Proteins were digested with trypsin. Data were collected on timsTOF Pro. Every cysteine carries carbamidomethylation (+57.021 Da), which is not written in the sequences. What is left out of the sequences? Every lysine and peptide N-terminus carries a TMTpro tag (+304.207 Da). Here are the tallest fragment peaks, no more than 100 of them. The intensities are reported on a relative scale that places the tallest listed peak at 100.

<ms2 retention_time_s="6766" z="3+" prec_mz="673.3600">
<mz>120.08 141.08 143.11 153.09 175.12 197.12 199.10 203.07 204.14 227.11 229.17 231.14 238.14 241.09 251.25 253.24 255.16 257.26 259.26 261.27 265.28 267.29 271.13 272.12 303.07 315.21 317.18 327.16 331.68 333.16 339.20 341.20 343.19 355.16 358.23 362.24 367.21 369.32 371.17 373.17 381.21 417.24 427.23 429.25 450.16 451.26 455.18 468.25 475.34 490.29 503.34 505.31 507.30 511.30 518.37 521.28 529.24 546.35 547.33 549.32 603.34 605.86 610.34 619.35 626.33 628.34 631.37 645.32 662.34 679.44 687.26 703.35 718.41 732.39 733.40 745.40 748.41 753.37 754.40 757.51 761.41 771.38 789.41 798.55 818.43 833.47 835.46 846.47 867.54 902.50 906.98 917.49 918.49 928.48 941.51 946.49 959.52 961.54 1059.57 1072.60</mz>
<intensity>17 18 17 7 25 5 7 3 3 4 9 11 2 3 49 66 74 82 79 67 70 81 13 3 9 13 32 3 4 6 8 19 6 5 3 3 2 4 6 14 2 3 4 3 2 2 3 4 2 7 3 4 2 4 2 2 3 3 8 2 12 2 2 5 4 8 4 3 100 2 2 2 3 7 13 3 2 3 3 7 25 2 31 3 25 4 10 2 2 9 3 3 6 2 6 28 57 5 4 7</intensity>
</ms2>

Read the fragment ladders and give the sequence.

The 3+ precursor ion, m/z 673.3600, has neutral mass 2017.058 Da.

For the y series, read from the C-terminus and start from water plus a proton (19.018):
y1 175.12: +156.10 = R
y3 417.24: +242.12 = a gap that may be E + L/I, or N + Q (this step gives no order)
y5 603.34: +186.10 = a gap that may be S + V (this step gives no order)
y6 732.39: +129.05 = E
y7 789.41: +57.02 = G
y8 902.50: +113.09 = L/I
y9 959.52: +57.02 = G
y10 1072.60: +113.08 = L/I
Interval from the last y ion to the full peptide (MH+): 945.47 = a stretch that the mass alone does not identify

b series, reading in from the N-terminus, initial value a proton (1.007):
b1 362.24: +361.23 = G with the terminal +304.21
b2 490.29: +128.05 = Q
b4 662.34: +172.05 = a gap that may be D + G (this step gives no order)
b5 761.41: +99.07 = V
b6 818.43: +57.02 = G
b7 946.49: +128.06 = Q
b8 1059.57: +113.08 = L/I

The steps fix GQ<gap 172.05>VGQLGLGE<gap 186.10><gap 242.12>R, where a mass stands for residues that they leave open. Any L could be I.

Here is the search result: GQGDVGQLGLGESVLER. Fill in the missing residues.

Gap 172.05 -> GD (172.048)
Gap 186.10 -> SV (186.100)
Gap 242.12 -> LE (242.127)
Whole peptide: calculated 2017.076 Da, measured 2017.058.

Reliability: high, 90%
Ions assigned: [(175.12, "y1"), (417.24, "y3"), (603.34, "y5"), (732.39, "y6"), (789.41, "y7"), (902.50, "y8"), (959.52, "y9"), (1072.60, "y10"), (362.24, "b1"), (490.29, "b2"), (662.34, "b4"), (761.41, "b5"), (818.43, "b6"), (946.49, "b7"), (1059.57, "b8"), (941.51, "y9-H2O"), (645.32, "b4-NH3"), (928.48, "b7-H2O"), (918.49, "a7"), (272.12, "int GDV"), (373.17, "int GESV")]